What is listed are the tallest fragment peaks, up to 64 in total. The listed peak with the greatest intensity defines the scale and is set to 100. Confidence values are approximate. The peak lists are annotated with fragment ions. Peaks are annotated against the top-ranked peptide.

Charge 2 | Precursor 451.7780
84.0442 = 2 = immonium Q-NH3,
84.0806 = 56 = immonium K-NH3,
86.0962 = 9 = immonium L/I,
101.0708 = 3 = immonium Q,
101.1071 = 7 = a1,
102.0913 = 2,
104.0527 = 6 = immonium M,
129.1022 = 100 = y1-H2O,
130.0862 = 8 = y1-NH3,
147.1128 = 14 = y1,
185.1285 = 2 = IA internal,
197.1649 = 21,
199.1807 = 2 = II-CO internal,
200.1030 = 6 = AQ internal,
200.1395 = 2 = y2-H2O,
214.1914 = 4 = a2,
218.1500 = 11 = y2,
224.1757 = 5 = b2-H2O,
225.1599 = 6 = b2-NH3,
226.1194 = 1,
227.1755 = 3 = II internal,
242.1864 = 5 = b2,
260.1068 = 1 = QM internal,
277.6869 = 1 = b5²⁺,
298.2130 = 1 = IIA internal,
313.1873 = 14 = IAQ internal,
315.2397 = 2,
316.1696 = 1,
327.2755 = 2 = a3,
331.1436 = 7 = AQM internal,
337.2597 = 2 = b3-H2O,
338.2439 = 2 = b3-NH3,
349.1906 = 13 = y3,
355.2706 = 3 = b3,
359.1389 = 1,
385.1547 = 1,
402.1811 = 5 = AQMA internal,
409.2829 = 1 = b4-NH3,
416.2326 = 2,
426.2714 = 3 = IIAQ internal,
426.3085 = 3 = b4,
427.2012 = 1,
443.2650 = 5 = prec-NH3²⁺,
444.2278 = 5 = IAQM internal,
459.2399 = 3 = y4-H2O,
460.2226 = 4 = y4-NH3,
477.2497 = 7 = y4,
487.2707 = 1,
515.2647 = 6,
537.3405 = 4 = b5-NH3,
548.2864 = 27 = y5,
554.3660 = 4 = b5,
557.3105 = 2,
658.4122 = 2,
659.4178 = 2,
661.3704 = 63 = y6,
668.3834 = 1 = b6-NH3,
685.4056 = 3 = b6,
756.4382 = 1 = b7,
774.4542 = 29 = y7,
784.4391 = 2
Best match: KIIAQMAK
Estimated probability: 0.99
Chemical formula: C40H75N11O10S
Error: -0.5 ppm
Bonds covered: 7 of 7
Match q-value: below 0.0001
Precursor neutral mass: 901.541 Da

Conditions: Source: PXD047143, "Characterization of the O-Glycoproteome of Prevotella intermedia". Species of origin: Prevotella intermedia ATCC 25611 = DSM 20706. Experimental condition: strain: ATCC 25611. For digestion, trypsin was used. Spectra were acquired on Orbitrap Fusion Lumos.